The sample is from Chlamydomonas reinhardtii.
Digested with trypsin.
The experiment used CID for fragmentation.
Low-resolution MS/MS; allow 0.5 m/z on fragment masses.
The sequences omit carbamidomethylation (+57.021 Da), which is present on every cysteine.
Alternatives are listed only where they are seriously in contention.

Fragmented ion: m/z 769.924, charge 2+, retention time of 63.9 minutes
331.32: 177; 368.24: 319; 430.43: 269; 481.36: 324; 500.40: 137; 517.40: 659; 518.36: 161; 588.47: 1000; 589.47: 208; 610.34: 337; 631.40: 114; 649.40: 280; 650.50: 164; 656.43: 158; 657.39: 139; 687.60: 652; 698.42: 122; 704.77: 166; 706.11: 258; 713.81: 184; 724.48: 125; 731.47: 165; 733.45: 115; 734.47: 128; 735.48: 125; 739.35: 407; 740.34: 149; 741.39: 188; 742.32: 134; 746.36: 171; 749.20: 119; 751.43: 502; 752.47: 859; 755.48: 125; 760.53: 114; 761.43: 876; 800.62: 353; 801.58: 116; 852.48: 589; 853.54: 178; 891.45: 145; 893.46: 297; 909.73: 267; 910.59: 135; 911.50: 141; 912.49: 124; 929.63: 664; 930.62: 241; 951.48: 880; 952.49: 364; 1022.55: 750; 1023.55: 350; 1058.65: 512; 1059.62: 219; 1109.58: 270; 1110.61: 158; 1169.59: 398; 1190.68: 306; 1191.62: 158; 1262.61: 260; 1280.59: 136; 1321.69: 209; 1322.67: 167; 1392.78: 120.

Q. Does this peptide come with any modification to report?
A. Yes, it is modified: cyclisation to pyroglutamate on the N-terminus.

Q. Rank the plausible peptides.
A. (-17.03)-QQQLEELVASVIAK, firm, 99%

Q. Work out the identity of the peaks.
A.
m/z 331.32: y3
m/z 430.43: y4
m/z 517.40: y5
m/z 588.47: y6
m/z 687.60: y7
m/z 800.62: y8
m/z 929.63: y9
m/z 1058.65: y10
m/z 368.24: b3
m/z 481.36: b4
m/z 610.34: b5
m/z 739.35: b6
m/z 852.48: b7
m/z 951.48: b8
m/z 1022.55: b9
m/z 1109.58: b10
m/z 1321.69: b12
m/z 1392.78: b13
m/z 500.40: y5-NH3
m/z 1190.68: b11-H2O
m/z 518.36: y5 13C
m/z 589.47: y6 13C
m/z 740.34: b6 13C
m/z 801.58: y8 13C
m/z 853.54: b7 13C
m/z 930.62: y9 13C
m/z 952.49: b8 13C
m/z 1023.55: b9 13C
m/z 1059.62: y10 13C
m/z 1110.61: b10 13C
m/z 1322.67: b12 13C

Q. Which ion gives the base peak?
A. Peak at m/z 588.47, assigned y6: the last 6 residues (ASVIAK), charge 1+.

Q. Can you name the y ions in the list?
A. y3, y4, y5, y6, y7, y8, y9 and y10.

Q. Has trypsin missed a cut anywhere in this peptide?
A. None.